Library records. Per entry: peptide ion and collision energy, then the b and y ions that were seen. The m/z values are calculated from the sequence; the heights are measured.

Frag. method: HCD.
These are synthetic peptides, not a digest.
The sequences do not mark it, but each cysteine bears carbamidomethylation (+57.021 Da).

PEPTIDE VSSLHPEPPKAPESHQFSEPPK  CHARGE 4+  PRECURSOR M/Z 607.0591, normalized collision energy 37
147.113;190 "y1",
187.108;80 "b2",
244.166;430 "y2",
341.218;1000 "y3",
524.283;130 "b5",
557.293;60 "y5",
559.286;110 "y15 3+",
572.311;40 "b11 2+",
641.807;180 "y11 2+",
677.325;70 "y12 2+",
704.361;170 "y6",
741.373;40 "y13 2+",
750.378;150 "b7",
789.899;70 "y14 2+",
832.420;110 "y7",
838.426;340 "y15 2+",
951.473;60 "y17 2+",
969.479;50 "y8",
1056.511;30 "y9",
1282.606;150 "y11",
1353.643;50 "y12"

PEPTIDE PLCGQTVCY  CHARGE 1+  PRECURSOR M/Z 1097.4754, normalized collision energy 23
342.112;50 "y2",
371.175;130 "b3",
428.196;50 "b4",
556.255;420 "b5",
657.302;350 "b6",
670.286;50 "y5",
727.308;60 "y6",
756.371;1000 "b7",
887.339;250 "y7",
916.402;440 "b8"

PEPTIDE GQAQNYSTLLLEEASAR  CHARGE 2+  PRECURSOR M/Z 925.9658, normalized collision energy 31
175.119;100 "y1",
186.087;370 "b2",
246.156;40 "y2",
257.124;200 "b3",
333.188;90 "y3",
404.225;180 "y4",
499.226;20 "b5",
533.268;190 "y5",
662.310;340 "y6",
775.394;490 "y7",
888.479;550 "y8",
1001.563;310 "y9",
1102.610;410 "y10",
1189.642;1000 "y11",
1352.706;510 "y12",
1466.749;470 "y13",
1594.807;120 "y14",
1665.844;100 "y15"

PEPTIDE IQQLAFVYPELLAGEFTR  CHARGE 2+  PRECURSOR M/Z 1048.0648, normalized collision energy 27
175.119;20 "y1",
242.150;320 "b2",
276.167;10 "y2",
370.208;440 "b3",
423.235;70 "y3",
483.293;160 "b4",
552.278;20 "y4",
554.330;190 "b5",
609.299;90 "y5",
648.335;10 "y11 2+",
680.336;90 "y6",
701.398;170 "b6",
793.420;60 "y7",
800.466;200 "b7",
906.504;40 "y8",
927.493;20 "y16 2+",
963.530;110 "b8",
1035.547;30 "y9",
1132.600;980 "y10",
1295.663;1000 "y11",
1394.731;420 "y12",
1541.800;440 "y13",
1612.837;300 "y14",
1725.921;90 "y15",
1853.980;30 "y16"

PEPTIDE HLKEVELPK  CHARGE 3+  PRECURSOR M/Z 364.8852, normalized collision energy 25
147.113;333 "y1",
244.166;1000 "y2",
251.150;364 "b2",
254.648;273 "b4 2+",
293.184;91 "y5 2+",
304.182;303 "b5 2+",
357.250;303 "y3",
368.703;182 "b6 2+",
379.245;91 "b3",
421.753;91 "y7 2+",
425.245;485 "b7 2+",
473.771;212 "b8 2+",
478.295;151 "y8 2+",
486.292;485 "y4",
508.288;151 "b4",
585.361;182 "y5",
607.356;61 "b5",
714.403;91 "y6",
736.399;151 "b6",
849.483;212 "b7"

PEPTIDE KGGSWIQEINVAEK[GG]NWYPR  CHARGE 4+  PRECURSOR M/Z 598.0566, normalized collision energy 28
175.119;100 "y1",
186.124;240 "b2",
243.145;30 "b3",
258.632;30 "b5 2+",
272.172;850 "y2",
315.174;110 "b6 2+",
330.177;50 "b4",
379.203;130 "b7 2+",
435.235;590 "y3",
443.725;250 "b8 2+",
489.251;140 "y6 2+",
516.257;1000 "b5",
553.773;80 "y7 2+",
589.291;520 "y8 2+",
590.304;50 "b15 3+",
606.822;70 "b11 2+",
621.314;310 "y4",
629.341;940 "b6",
638.825;350 "y9 2+",
695.847;610 "y10 2+",
706.862;40 "b13 2+",
735.357;420 "y5",
752.389;250 "y11 2+",
757.399;370 "b7",
816.910;300 "y12 2+",
880.939;170 "y13 2+",
886.442;800 "b8",
977.495;190 "y6",
999.526;100 "b9",
1106.538;300 "y7",
1113.569;80 "b10",
1177.575;530 "y8",
1276.643;50 "y9",
1390.686;50 "y10"

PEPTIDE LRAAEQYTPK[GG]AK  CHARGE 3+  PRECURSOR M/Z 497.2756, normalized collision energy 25
218.150;10 "y2",
270.192;10 "b2",
271.158;20 "b5 2+",
279.174;170 "y4 2+",
329.698;60 "y5 2+",
335.188;110 "b6 2+",
411.229;40 "y6 2+",
412.267;30 "b4",
416.719;100 "b7 2+",
460.288;30 "y3",
467.243;240 "b8 2+",
541.309;130 "b5",
557.341;1000 "y4",
658.388;220 "y5",
669.368;370 "b6",
821.452;120 "y6",
832.431;240 "b7",
933.479;60 "b8"